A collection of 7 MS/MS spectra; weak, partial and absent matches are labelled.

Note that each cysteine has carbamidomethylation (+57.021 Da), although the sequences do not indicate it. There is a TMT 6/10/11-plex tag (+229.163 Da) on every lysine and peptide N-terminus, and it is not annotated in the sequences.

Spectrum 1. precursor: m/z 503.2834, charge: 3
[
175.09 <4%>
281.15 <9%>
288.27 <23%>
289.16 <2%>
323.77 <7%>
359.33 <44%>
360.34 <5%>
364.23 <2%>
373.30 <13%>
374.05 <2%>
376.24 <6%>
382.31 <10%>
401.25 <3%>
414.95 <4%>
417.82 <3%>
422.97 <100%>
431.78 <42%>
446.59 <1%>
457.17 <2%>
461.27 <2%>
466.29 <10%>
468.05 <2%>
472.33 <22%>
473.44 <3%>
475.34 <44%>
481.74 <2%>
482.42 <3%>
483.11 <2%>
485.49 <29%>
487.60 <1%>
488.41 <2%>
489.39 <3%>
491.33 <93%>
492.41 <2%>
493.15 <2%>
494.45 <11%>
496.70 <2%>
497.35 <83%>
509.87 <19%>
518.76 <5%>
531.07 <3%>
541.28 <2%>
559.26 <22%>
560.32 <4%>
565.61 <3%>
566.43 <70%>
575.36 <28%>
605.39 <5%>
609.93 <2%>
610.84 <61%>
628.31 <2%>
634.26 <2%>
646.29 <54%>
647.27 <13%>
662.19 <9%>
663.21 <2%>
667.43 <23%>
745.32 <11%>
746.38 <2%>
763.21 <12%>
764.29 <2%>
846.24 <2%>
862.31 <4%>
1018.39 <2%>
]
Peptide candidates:
- AETMTVSSLAIR 0.99
Ions assigned:
[
175.09 <4%> y1
281.15 <9%> none
288.27 <23%> y2
289.16 <2%> none
323.77 <7%> y6++
359.33 <44%> y3
360.34 <5%> y3 iso1
364.23 <2%> none
373.30 <13%> y7++
374.05 <2%> none
376.24 <6%> none
382.31 <10%> b5++
401.25 <3%> none
414.95 <4%> none
417.82 <3%> none
422.97 <100%> none
431.78 <42%> b6++
446.59 <1%> none
457.17 <2%> none
461.27 <2%> none
466.29 <10%> b7-H2O++
468.05 <2%> none
472.33 <22%> y4
473.44 <3%> y4 iso1
475.34 <44%> b7++
481.74 <2%> none
482.42 <3%> none
483.11 <2%> none
485.49 <29%> none
487.60 <1%> none
488.41 <2%> none
489.39 <3%> y9++
491.33 <93%> none
492.41 <2%> none
493.15 <2%> none
494.45 <11%> none
496.70 <2%> none
497.35 <83%> parent-H2O+++
509.87 <19%> b8-H2O++
518.76 <5%> b8++
531.07 <3%> none
541.28 <2%> none
559.26 <22%> y5
560.32 <4%> y5 iso1
565.61 <3%> none
566.43 <70%> b9-H2O++
575.36 <28%> b9++
605.39 <5%> none
609.93 <2%> none
610.84 <61%> b10++
628.31 <2%> y6-H2O
634.26 <2%> none
646.29 <54%> y6
647.27 <13%> y6 iso1
662.19 <9%> b4
663.21 <2%> b4 iso1
667.43 <23%> b11++
745.32 <11%> y7 or b5-H2O
746.38 <2%> none
763.21 <12%> b5
764.29 <2%> b5 iso1
846.24 <2%> y8
862.31 <4%> b6
1018.39 <2%> none
]

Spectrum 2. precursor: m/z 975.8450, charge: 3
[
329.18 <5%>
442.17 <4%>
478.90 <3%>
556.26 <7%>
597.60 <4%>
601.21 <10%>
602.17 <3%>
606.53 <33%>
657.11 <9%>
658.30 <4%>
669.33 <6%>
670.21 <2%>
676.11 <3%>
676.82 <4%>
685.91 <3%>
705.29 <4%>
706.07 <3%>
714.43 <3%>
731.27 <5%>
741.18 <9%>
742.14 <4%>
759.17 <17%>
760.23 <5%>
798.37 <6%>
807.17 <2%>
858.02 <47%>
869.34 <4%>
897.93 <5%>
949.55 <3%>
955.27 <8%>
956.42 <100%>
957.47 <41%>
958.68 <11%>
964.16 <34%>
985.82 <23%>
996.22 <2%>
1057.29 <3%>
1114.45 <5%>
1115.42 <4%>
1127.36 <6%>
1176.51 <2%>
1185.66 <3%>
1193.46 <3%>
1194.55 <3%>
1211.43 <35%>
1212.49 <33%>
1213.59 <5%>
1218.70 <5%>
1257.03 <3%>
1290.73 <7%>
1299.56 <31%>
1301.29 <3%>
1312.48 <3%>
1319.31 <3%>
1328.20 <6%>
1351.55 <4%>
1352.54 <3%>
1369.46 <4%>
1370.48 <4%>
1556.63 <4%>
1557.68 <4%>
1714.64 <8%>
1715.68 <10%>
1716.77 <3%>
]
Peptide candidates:
- LQDASLVPCTLEGTPGTSAELNLGPR 0.99
Ions assigned:
[
329.18 <5%> y3
442.17 <4%> y4
478.90 <3%> none
556.26 <7%> y5
597.60 <4%> none
601.21 <10%> none
602.17 <3%> none
606.53 <33%> y12++
657.11 <9%> y13++ or b4
658.30 <4%> none
669.33 <6%> y6
670.21 <2%> y6 iso1
676.11 <3%> none
676.82 <4%> none
685.91 <3%> none
705.29 <4%> none
706.07 <3%> none
714.43 <3%> none
731.27 <5%> none
741.18 <9%> y15-H2O++ or y15-NH3++
742.14 <4%> none
759.17 <17%> none
760.23 <5%> none
798.37 <6%> none
807.17 <2%> none
858.02 <47%> b14++
869.34 <4%> y8
897.93 <5%> none
949.55 <3%> none
955.27 <8%> none
956.42 <100%> y9 or b7
957.47 <41%> none
958.68 <11%> none
964.16 <34%> none
985.82 <23%> y19++ or b17++
996.22 <2%> none
1057.29 <3%> y10
1114.45 <5%> y11
1115.42 <4%> y11 iso1
1127.36 <6%> none
1176.51 <2%> b21-H2O++
1185.66 <3%> none
1193.46 <3%> y12-H2O
1194.55 <3%> none
1211.43 <35%> y12
1212.49 <33%> y12 iso1
1213.59 <5%> none
1218.70 <5%> none
1257.03 <3%> none
1290.73 <7%> none
1299.56 <31%> b23++
1301.29 <3%> none
1312.48 <3%> y13
1319.31 <3%> none
1328.20 <6%> none
1351.55 <4%> none
1352.54 <3%> none
1369.46 <4%> y14
1370.48 <4%> y14 iso1
1556.63 <4%> b12
1557.68 <4%> b12 iso1
1714.64 <8%> b14
1715.68 <10%> b14 iso1
1716.77 <3%> none
]

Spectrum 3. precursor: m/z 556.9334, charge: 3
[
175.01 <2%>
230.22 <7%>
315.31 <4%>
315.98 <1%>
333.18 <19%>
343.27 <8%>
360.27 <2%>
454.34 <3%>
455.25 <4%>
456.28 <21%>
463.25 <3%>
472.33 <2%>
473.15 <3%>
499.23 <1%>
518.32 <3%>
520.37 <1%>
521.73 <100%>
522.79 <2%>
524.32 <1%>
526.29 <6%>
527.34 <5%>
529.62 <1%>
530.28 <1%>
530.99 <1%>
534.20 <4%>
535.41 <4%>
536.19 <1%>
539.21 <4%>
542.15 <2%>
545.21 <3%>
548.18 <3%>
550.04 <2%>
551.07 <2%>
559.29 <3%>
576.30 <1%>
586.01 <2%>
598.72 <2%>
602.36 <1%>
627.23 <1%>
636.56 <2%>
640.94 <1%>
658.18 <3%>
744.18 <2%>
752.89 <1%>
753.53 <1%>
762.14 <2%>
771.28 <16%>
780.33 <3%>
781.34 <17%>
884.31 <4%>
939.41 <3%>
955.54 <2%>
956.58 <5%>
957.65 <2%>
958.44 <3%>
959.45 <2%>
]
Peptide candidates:
- NGDIDYCELNAR 0.90
Ions assigned:
[
175.01 <2%> y1
230.22 <7%> none
315.31 <4%> none
315.98 <1%> none
333.18 <19%> none
343.27 <8%> y3-NH3
360.27 <2%> y3
454.34 <3%> none
455.25 <4%> none
456.28 <21%> y4-NH3
463.25 <3%> y7++
472.33 <2%> none
473.15 <3%> y4
499.23 <1%> none
518.32 <3%> none
520.37 <1%> none
521.73 <100%> none
522.79 <2%> none
524.32 <1%> none
526.29 <6%> none
527.34 <5%> none
529.62 <1%> none
530.28 <1%> none
530.99 <1%> none
534.20 <4%> b7++
535.41 <4%> none
536.19 <1%> none
539.21 <4%> none
542.15 <2%> none
545.21 <3%> none
548.18 <3%> none
550.04 <2%> none
551.07 <2%> none
559.29 <3%> none
576.30 <1%> none
586.01 <2%> none
598.72 <2%> b8++
602.36 <1%> none
627.23 <1%> none
636.56 <2%> none
640.94 <1%> none
658.18 <3%> none
744.18 <2%> none
752.89 <1%> none
753.53 <1%> none
762.14 <2%> none
771.28 <16%> none
780.33 <3%> none
781.34 <17%> none
884.31 <4%> none
939.41 <3%> none
955.54 <2%> none
956.58 <5%> none
957.65 <2%> none
958.44 <3%> none
959.45 <2%> none
]

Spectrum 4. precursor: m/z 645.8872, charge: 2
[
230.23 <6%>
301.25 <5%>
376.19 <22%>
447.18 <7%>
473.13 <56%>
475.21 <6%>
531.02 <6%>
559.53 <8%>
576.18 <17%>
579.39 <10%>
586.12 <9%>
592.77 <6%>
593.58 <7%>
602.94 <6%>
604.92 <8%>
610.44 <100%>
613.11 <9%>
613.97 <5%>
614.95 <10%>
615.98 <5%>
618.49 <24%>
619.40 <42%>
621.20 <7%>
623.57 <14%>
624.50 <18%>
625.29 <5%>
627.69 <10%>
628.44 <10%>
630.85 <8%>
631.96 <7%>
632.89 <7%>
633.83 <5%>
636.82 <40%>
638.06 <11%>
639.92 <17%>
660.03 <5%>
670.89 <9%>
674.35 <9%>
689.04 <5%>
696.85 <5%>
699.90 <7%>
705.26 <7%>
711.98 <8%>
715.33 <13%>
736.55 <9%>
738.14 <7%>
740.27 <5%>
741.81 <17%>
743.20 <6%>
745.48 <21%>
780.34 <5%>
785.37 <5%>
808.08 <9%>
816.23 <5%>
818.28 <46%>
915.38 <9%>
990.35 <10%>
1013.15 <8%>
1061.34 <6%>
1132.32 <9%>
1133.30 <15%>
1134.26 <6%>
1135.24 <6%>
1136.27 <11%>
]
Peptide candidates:
- AGDLETVK 0.99
Ions assigned:
[
230.23 <6%> none
301.25 <5%> none
376.19 <22%> y1
447.18 <7%> none
473.13 <56%> b3
475.21 <6%> y2
531.02 <6%> none
559.53 <8%> none
576.18 <17%> y3
579.39 <10%> none
586.12 <9%> b4
592.77 <6%> none
593.58 <7%> none
602.94 <6%> none
604.92 <8%> none
610.44 <100%> none
613.11 <9%> none
613.97 <5%> none
614.95 <10%> none
615.98 <5%> none
618.49 <24%> none
619.40 <42%> none
621.20 <7%> none
623.57 <14%> none
624.50 <18%> none
625.29 <5%> none
627.69 <10%> none
628.44 <10%> none
630.85 <8%> none
631.96 <7%> none
632.89 <7%> none
633.83 <5%> none
636.82 <40%> parent-H2O++
638.06 <11%> none
639.92 <17%> none
660.03 <5%> none
670.89 <9%> none
674.35 <9%> none
689.04 <5%> none
696.85 <5%> none
699.90 <7%> none
705.26 <7%> y4
711.98 <8%> none
715.33 <13%> b5
736.55 <9%> none
738.14 <7%> none
740.27 <5%> none
741.81 <17%> none
743.20 <6%> none
745.48 <21%> none
780.34 <5%> none
785.37 <5%> none
808.08 <9%> none
816.23 <5%> b6
818.28 <46%> y5
915.38 <9%> b7
990.35 <10%> y7
1013.15 <8%> none
1061.34 <6%> none
1132.32 <9%> none
1133.30 <15%> none
1134.26 <6%> none
1135.24 <6%> none
1136.27 <11%> none
]

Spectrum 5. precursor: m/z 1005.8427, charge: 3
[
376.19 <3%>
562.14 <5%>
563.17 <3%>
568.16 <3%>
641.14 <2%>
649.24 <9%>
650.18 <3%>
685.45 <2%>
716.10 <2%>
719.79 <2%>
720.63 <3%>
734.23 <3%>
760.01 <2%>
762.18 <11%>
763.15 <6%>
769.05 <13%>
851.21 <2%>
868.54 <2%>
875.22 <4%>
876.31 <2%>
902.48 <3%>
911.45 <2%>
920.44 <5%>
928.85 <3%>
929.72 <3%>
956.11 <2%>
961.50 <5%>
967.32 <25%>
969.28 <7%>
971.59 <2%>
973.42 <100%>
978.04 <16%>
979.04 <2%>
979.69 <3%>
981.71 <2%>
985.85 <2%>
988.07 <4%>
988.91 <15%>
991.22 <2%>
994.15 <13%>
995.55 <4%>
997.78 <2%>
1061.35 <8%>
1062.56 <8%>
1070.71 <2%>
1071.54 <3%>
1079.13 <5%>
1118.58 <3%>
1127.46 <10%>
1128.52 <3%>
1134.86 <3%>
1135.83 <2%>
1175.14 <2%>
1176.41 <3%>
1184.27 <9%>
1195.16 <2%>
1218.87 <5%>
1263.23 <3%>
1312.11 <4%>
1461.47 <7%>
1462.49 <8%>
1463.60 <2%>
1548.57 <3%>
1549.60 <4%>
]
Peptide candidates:
- RLS(ph)NASASGQWSPTSDWILSWK 0.40
- RLSNASAS(ph)GQWSPTSDWILSWK 0.35
- RLSNAS(ph)ASGQWSPTSDWILSWK 0.15
- RLSNASASGQWS(ph)PTSDWILSWK 0.05
Ions assigned, assuming the first:
[
376.19 <3%> y1
562.14 <5%> y2
563.17 <3%> none
568.16 <3%> b3-H3PO4
641.14 <2%> none
649.24 <9%> y3
650.18 <3%> y3 iso1
685.45 <2%> b11-H3PO4++
716.10 <2%> none
719.79 <2%> none
720.63 <3%> none
734.23 <3%> b11++
760.01 <2%> none
762.18 <11%> y4
763.15 <6%> none
769.05 <13%> b12-H2O++ or b12-NH3++
851.21 <2%> b5
868.54 <2%> none
875.22 <4%> y5
876.31 <2%> y5 iso1
902.48 <3%> none
911.45 <2%> none
920.44 <5%> none
928.85 <3%> b16-H3PO4++
929.72 <3%> none
956.11 <2%> none
961.50 <5%> none
967.32 <25%> none
969.28 <7%> none
971.59 <2%> none
973.42 <100%> parent-H3PO4+++
978.04 <16%> b16++
979.04 <2%> none
979.69 <3%> none
981.71 <2%> none
985.85 <2%> none
988.07 <4%> none
988.91 <15%> none
991.22 <2%> none
994.15 <13%> none
995.55 <4%> none
997.78 <2%> none
1061.35 <8%> y6
1062.56 <8%> none
1070.71 <2%> b17++
1071.54 <3%> none
1079.13 <5%> none
1118.58 <3%> none
1127.46 <10%> b18++
1128.52 <3%> none
1134.86 <3%> b19-H3PO4++
1135.83 <2%> none
1175.14 <2%> none
1176.41 <3%> y7
1184.27 <9%> b19++
1195.16 <2%> none
1218.87 <5%> none
1263.23 <3%> none
1312.11 <4%> none
1461.47 <7%> y10
1462.49 <8%> y10 iso1
1463.60 <2%> none
1548.57 <3%> y11
1549.60 <4%> none
]

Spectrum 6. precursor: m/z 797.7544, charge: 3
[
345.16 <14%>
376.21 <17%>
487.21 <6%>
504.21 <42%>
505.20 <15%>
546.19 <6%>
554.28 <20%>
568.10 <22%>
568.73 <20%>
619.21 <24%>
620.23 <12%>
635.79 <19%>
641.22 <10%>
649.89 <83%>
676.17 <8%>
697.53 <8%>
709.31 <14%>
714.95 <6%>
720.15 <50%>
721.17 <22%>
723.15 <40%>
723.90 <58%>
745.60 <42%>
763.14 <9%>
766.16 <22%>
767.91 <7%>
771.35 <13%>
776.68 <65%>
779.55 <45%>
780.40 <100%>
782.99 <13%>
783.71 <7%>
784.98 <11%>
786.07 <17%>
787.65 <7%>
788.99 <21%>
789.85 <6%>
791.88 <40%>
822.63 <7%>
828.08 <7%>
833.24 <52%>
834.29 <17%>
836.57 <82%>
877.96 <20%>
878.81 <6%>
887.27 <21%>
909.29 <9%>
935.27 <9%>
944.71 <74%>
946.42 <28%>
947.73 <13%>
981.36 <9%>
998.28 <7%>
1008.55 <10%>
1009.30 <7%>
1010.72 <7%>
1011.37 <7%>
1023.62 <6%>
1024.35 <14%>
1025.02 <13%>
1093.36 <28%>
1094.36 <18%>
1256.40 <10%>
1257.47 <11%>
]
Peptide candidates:
- DPQAWNGHYFILTDQK 0.99
Ions assigned:
[
345.16 <14%> b1
376.21 <17%> y1
487.21 <6%> y2-NH3
504.21 <42%> y2
505.20 <15%> y2 iso1
546.19 <6%> none
554.28 <20%> none
568.10 <22%> b8++
568.73 <20%> none
619.21 <24%> y3
620.23 <12%> y3 iso1
635.79 <19%> none
641.22 <10%> b4
649.89 <83%> b9++
676.17 <8%> none
697.53 <8%> y9++
709.31 <14%> none
714.95 <6%> none
720.15 <50%> y4
721.17 <22%> y4 iso1
723.15 <40%> b10++
723.90 <58%> none
745.60 <42%> none
763.14 <9%> none
766.16 <22%> none
767.91 <7%> none
771.35 <13%> none
776.68 <65%> none
779.55 <45%> b11++
780.40 <100%> none
782.99 <13%> y11++
783.71 <7%> none
784.98 <11%> none
786.07 <17%> none
787.65 <7%> none
788.99 <21%> none
789.85 <6%> none
791.88 <40%> parent-H2O+++
822.63 <7%> none
828.08 <7%> none
833.24 <52%> y5
834.29 <17%> y5 iso1
836.57 <82%> b12++
877.96 <20%> b13-H2O++
878.81 <6%> none
887.27 <21%> b13++
909.29 <9%> none
935.27 <9%> b14-H2O++
944.71 <74%> b14++
946.42 <28%> y6
947.73 <13%> none
981.36 <9%> b7-NH3
998.28 <7%> b7
1008.55 <10%> b15++
1009.30 <7%> none
1010.72 <7%> none
1011.37 <7%> none
1023.62 <6%> none
1024.35 <14%> y15++
1025.02 <13%> none
1093.36 <28%> y7
1094.36 <18%> y7 iso1
1256.40 <10%> y8
1257.47 <11%> none
]

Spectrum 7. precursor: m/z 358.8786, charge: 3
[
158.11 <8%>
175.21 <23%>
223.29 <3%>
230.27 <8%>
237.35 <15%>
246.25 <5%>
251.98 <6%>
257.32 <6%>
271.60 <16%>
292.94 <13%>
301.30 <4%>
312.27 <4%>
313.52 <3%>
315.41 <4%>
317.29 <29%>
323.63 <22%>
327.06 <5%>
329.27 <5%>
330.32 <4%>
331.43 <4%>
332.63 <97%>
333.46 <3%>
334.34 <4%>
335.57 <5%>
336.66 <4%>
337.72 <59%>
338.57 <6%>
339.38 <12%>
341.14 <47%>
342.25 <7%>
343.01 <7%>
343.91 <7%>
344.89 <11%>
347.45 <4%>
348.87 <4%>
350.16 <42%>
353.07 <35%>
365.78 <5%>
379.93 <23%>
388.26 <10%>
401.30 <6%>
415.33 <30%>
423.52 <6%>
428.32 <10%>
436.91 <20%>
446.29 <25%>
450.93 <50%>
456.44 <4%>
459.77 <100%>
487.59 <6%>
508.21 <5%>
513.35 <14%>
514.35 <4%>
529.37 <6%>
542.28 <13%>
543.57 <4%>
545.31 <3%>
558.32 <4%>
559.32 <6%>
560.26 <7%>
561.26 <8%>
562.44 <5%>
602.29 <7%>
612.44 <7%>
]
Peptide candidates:
- SRGVEAAR 0.99
Ions assigned:
[
158.11 <8%> none
175.21 <23%> y1
223.29 <3%> none
230.27 <8%> none
237.35 <15%> b2++
246.25 <5%> y2
251.98 <6%> none
257.32 <6%> none
271.60 <16%> none
292.94 <13%> y6-H2O++
301.30 <4%> none
312.27 <4%> none
313.52 <3%> none
315.41 <4%> none
317.29 <29%> y3 or b1
323.63 <22%> none
327.06 <5%> none
329.27 <5%> none
330.32 <4%> none
331.43 <4%> none
332.63 <97%> none
333.46 <3%> none
334.34 <4%> none
335.57 <5%> none
336.66 <4%> none
337.72 <59%> none
338.57 <6%> none
339.38 <12%> none
341.14 <47%> none
342.25 <7%> none
343.01 <7%> none
343.91 <7%> none
344.89 <11%> none
347.45 <4%> none
348.87 <4%> none
350.16 <42%> none
353.07 <35%> parent-H2O+++
365.78 <5%> none
379.93 <23%> y7++ or b5++
388.26 <10%> none
401.30 <6%> none
415.33 <30%> b6++
423.52 <6%> none
428.32 <10%> none
436.91 <20%> none
446.29 <25%> y4
450.93 <50%> b7++
456.44 <4%> none
459.77 <100%> none
487.59 <6%> none
508.21 <5%> none
513.35 <14%> b3-NH3
514.35 <4%> b3-NH3 iso1
529.37 <6%> none
542.28 <13%> none
543.57 <4%> none
545.31 <3%> y5
558.32 <4%> none
559.32 <6%> none
560.26 <7%> none
561.26 <8%> none
562.44 <5%> none
602.29 <7%> none
612.44 <7%> none
]

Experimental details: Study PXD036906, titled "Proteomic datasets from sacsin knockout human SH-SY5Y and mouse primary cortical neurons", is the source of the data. This sample is of Mus musculus origin. The digest was prepared with trypsin. Method used for fragmentation: CID. Expect fragment mass errors of up to 0.5 m/z.